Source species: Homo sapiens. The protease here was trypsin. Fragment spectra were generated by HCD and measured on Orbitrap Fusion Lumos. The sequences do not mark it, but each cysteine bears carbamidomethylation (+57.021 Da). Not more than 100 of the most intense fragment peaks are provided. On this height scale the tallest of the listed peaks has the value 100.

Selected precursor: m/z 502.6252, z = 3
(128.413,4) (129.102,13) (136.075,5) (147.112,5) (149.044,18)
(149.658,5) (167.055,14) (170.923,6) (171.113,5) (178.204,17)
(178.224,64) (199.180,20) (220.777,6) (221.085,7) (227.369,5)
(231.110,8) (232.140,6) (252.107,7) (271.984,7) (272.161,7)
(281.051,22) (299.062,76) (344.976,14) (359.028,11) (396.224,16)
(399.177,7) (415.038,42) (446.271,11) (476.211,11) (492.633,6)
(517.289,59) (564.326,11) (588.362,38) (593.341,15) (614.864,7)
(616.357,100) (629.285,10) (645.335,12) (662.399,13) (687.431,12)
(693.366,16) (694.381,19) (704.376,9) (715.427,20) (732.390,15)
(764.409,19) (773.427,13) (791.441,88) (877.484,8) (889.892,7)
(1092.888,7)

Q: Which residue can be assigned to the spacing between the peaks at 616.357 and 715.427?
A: Delta = 99.070; match: valine (V) (residue mass 99.068).

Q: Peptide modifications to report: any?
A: Yes. On the peptide: a diglycine remnant of ubiquitin on K11.

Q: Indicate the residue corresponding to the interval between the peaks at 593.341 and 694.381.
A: The gap is 101.040, which matches threonine (T), residue mass 101.048.

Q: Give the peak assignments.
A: 129.102 -> y1-H2O | 147.112 -> y1 | 396.224 -> y6++ | 446.271 -> y3 | 517.289 -> b4 | 588.362 -> a5 | 593.341 -> y4 | 616.357 -> b5 | 645.335 -> int. PTFGK[GG] | 687.431 -> a6 | 694.381 -> y5 | 715.427 -> b6 | 773.427 -> y6-H2O | 791.441 -> y6

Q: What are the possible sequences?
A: RFVNVVPTFGK[GG]K
Conf.: 98%

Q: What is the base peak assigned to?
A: m/z 616.357: b5, the first 5 residues (RFVNV), charge 1+.